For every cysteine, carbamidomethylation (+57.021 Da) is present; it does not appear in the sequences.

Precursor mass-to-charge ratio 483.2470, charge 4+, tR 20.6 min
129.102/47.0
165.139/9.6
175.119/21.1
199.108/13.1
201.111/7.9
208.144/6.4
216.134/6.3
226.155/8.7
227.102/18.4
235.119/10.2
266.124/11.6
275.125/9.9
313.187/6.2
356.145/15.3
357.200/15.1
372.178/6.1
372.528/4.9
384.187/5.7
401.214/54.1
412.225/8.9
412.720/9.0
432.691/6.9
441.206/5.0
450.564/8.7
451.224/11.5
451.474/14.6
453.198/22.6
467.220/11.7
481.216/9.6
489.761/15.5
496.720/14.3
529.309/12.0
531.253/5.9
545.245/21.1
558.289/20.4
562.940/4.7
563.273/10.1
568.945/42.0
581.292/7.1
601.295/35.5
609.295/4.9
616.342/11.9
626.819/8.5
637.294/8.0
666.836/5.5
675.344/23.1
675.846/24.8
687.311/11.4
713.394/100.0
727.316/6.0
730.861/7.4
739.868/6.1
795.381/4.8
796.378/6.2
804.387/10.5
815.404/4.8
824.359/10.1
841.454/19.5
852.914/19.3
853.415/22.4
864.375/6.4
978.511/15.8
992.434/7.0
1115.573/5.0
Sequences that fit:
#1 KPPEEPHHHQPSKPER | very strong, 99%
PTMs: none
Precursor error: -0.9 ppm
Matched intensity: 81%
Bonds covered: 14 of 15
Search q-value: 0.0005
Precursor neutral mass: 1928.959 Da
Fragment assignments:
y6: 713.394
y3: 401.214
y14 3+: 568.945
y15 3+: 601.295
y11 2+ 13C: 675.846
y11 2+: 675.344
int PPEE: 453.198
y14 2+ 13C: 853.415
y1: 175.119
y9 2+: 558.289
y7: 841.454
y14 2+: 852.914
int PE: 227.102
y8: 978.511
y8 2+: 489.761
int PEE: 356.145
y6 2+: 357.200
y15 4+ 13C: 451.474
int PE-CO: 199.108
y4: 529.309
y5: 616.342
int HQ: 266.124
y15 4+: 451.224
int PPEEPH: 687.311
y13 2+: 804.387
int PH: 235.119
int HH: 275.125
y7-NH3 2+: 412.720
y7-H2O 2+: 412.225
b2: 226.155
y11 3+: 450.564
y10 2+: 626.819
int PHHHQ: 637.294
y3 2+: 201.111
y12-H2O 2+: 730.861
b5: 581.292
b2-H2O: 208.144
int SK: 216.134
int PSK: 313.187
y12 2+: 739.868
int PHH: 372.178
int PEEPHH: 727.316
y3-NH3: 384.187
y11-NH3 2+: 666.836
y9: 1115.573
b10 2+: 609.295
y9 3+: 372.528
y13-H2O 2+: 795.381
b7: 815.404

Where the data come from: Proteolysis: trypsin. Run on Orbitrap Fusion.